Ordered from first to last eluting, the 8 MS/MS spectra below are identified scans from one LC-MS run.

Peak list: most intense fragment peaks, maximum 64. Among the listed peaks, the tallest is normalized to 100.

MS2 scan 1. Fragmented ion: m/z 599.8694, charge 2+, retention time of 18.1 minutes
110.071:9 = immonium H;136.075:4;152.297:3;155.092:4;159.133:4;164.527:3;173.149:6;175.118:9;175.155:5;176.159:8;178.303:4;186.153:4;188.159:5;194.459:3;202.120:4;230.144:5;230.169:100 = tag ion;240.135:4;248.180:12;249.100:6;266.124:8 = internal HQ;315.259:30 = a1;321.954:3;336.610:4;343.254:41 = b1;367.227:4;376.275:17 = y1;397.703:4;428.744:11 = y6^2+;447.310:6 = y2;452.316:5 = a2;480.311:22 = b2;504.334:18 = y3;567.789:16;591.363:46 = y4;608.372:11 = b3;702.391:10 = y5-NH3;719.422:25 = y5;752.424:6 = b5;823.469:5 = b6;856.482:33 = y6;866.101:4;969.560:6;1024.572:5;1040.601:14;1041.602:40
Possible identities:
1) (tmt)-IHQSGAK(tmt)	secure, 99%
Precursor error: +0.6 ppm
Share of listed intensity explained: 67%
Bonds covered: 6 of 6

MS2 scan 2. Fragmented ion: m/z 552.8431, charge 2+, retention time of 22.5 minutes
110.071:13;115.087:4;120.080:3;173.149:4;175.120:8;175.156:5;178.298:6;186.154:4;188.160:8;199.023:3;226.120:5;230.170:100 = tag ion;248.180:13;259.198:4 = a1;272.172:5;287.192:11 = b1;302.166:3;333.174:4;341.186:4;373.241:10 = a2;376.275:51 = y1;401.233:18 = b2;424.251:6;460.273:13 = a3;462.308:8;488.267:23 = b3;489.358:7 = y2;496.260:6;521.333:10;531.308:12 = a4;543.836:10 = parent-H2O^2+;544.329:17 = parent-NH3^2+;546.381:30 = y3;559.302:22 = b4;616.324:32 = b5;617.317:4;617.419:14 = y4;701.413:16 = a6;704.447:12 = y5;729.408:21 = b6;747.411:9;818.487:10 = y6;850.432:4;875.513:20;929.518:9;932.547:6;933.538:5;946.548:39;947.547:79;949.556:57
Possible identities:
1) (tmt)-GNSAGIK(tmt)	secure, 99%
Precursor error: +1.1 ppm
Share of listed intensity explained: 55%
Bonds covered: 6 of 6

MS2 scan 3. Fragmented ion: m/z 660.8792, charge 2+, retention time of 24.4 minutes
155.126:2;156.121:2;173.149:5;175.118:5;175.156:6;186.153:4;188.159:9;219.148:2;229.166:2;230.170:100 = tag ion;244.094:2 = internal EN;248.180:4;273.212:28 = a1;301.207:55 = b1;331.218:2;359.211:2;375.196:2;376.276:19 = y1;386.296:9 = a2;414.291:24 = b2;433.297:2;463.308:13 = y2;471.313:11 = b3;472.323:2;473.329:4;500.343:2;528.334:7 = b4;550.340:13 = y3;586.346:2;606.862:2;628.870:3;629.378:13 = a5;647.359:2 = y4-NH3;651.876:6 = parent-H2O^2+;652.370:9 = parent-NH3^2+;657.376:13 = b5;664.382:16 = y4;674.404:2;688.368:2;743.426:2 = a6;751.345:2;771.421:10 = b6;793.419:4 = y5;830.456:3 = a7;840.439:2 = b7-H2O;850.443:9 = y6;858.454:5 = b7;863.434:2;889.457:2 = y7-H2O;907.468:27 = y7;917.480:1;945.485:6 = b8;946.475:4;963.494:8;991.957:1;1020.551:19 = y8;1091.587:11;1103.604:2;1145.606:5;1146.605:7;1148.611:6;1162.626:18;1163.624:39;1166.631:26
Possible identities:
1) (tmt)-ALGGENSSK(tmt)	secure, 99%
Precursor error: -0.9 ppm
Share of listed intensity explained: 68%
Bonds covered: 8 of 8

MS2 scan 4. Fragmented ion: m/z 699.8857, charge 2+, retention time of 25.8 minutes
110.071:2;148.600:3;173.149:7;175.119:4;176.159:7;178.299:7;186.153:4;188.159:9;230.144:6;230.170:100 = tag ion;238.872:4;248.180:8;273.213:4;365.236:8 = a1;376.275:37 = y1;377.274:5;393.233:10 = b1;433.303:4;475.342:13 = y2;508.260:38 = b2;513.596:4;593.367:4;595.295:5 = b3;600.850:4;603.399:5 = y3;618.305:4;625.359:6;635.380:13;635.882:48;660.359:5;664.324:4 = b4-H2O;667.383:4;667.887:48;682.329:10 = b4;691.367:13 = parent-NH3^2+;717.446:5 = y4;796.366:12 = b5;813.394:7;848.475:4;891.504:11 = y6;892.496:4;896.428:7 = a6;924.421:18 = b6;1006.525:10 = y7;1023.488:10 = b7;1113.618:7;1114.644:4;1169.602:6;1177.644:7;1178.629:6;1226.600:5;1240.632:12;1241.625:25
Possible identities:
1) (tmt)-YDSSNQVK(tmt)	secure, 99%
Precursor error: +0.9 ppm
Share of listed intensity explained: 51%
Bonds covered: 7 of 7

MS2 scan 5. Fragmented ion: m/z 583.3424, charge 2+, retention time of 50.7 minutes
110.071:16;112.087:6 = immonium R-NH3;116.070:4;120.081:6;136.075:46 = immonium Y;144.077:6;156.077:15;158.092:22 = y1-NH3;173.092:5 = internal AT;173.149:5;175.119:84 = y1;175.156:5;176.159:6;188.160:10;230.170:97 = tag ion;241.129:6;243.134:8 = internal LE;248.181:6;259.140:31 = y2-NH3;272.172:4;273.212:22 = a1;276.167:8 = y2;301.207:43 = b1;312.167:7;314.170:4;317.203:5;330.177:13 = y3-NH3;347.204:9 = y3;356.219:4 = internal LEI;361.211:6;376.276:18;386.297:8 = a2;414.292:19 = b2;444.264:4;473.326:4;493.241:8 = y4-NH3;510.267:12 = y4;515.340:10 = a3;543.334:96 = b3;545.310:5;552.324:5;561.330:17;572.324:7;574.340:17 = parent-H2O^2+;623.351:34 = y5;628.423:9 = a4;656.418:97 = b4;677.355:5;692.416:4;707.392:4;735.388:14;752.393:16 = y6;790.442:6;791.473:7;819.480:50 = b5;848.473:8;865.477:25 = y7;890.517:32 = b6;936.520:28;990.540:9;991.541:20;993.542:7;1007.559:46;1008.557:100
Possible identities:
1) (tmt)-ALEIYATR	secure, 99%
Precursor error: -0.3 ppm
Share of listed intensity explained: 66%
Bonds covered: 7 of 7

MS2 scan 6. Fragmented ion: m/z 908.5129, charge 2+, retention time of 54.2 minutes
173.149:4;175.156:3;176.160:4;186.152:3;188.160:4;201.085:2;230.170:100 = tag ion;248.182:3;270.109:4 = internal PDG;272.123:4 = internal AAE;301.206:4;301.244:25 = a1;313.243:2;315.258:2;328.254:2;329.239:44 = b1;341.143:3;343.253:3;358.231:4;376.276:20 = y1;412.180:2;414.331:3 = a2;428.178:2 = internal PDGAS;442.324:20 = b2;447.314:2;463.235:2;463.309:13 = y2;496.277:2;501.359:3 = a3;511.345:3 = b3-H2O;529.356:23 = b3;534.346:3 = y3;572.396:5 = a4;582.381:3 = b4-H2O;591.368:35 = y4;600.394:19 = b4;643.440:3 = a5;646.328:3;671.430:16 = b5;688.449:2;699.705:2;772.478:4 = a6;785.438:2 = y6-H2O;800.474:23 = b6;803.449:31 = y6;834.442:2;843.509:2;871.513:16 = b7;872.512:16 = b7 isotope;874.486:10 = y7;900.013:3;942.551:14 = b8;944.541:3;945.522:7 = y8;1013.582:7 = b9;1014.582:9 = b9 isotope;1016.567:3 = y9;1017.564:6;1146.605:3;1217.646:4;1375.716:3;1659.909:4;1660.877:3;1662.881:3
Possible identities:
1) (tmt)-VLSAAEAAAPDGASK(tmt)	secure, 99%
Precursor error: -1.7 ppm
Share of listed intensity explained: 84%
Bonds covered: 13 of 14

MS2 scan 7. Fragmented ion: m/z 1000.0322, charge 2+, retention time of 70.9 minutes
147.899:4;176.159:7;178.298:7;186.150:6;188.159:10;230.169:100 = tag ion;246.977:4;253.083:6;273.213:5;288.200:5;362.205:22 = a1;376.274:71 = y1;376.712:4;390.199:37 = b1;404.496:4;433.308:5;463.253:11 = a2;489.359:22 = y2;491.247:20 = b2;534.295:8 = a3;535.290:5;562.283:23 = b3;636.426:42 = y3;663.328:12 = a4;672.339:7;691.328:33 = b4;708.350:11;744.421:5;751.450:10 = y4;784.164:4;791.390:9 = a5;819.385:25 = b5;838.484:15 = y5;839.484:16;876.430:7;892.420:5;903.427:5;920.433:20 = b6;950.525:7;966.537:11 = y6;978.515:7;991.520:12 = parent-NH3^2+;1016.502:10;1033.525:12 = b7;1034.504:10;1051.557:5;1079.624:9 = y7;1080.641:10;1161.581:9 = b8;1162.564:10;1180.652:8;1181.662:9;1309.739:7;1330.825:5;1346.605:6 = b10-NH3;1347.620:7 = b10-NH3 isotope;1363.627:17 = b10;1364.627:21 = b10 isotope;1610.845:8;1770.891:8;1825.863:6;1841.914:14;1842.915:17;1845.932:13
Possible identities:
1) (tmt)-C(cam)TAEQTLQSDFLK(tmt)	secure, 99%
Precursor error: +0.0 ppm
Share of listed intensity explained: 67%
Bonds covered: 12 of 12

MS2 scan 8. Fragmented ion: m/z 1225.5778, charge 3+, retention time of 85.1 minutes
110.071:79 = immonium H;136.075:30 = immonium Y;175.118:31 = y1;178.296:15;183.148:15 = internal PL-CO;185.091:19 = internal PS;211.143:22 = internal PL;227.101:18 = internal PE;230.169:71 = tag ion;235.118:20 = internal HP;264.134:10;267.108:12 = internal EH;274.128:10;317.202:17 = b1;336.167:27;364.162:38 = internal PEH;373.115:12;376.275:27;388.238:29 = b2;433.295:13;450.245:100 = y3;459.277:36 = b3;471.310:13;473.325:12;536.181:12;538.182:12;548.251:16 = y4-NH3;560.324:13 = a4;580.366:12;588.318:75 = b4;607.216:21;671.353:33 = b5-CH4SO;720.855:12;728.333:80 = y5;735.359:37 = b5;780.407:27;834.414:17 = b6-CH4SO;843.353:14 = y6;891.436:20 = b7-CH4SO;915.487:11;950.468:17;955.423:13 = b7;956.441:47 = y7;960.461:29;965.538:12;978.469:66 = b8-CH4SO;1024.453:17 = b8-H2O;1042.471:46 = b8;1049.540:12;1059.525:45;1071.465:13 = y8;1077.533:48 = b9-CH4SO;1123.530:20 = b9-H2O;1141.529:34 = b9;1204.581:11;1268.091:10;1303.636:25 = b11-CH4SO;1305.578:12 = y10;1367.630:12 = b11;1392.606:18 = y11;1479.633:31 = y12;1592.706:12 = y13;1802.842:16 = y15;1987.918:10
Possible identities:
1) (tmt)-SAAEM(ox)YGSVPEHPSPSPLLSSSFDLDYDFQR	secure, 99%
Precursor error: +0.8 ppm
Share of listed intensity explained: 76%
Bonds covered: 20 of 30

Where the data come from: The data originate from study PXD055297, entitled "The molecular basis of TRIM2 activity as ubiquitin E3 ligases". Species listed for the study: Homo sapiens and Mus musculus. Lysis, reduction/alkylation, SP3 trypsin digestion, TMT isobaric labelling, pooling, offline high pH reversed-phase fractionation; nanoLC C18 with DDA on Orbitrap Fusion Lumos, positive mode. Experimental condition: method: TMT isobaric labelling, high pH reversed-phase fractionation, nanoLC-MS/MS DDA; fraction: fraction 11. Protein digestion was performed with trypsin. These are HCD spectra.